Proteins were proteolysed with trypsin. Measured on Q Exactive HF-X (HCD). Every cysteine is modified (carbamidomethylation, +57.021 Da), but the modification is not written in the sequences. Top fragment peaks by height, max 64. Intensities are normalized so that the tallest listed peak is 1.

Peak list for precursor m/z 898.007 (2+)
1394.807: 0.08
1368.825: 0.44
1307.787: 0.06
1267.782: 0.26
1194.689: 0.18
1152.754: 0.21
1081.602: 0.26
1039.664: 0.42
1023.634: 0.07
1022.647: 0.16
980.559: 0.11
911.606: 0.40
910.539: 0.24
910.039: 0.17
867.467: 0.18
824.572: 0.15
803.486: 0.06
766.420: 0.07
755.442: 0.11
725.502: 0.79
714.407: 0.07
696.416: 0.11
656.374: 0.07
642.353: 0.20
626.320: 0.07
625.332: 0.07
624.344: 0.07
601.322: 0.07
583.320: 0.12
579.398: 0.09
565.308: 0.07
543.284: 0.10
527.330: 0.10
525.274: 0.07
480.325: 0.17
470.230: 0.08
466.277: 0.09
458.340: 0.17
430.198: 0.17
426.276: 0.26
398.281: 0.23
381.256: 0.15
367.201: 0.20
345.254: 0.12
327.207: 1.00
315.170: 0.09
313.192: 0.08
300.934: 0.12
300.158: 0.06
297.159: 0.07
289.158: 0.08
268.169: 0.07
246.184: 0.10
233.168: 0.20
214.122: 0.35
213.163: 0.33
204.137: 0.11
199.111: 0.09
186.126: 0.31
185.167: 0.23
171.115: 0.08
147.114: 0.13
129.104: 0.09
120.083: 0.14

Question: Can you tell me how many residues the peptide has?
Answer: Residue count: 17.

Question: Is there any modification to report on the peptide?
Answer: Nope.

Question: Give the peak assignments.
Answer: 147.114 (y1); 204.137 (y2); 367.201 (y3); 466.277 (y4); 766.420 (y7); 867.467 (y8); 980.559 (y9); 1081.602 (y10); 1194.689 (y11); 1307.787 (y12); 1394.807 (y13); 199.111 (b2); 300.158 (b3); 601.322 (b6); 714.407 (b7); 129.104 (y1-18); 186.126 (y2-18); 470.230 (b5-18); 583.320 (b6-18); 910.539 (b9-18); 171.115 (a2)

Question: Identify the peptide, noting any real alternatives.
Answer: TPTTSLLTITSNVVYGK 0.99

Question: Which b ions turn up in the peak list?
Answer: b2, b3, b6 and b7.

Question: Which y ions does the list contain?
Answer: y1, y2, y3, y4, y7, y8, y9, y10, y11, y12 and y13.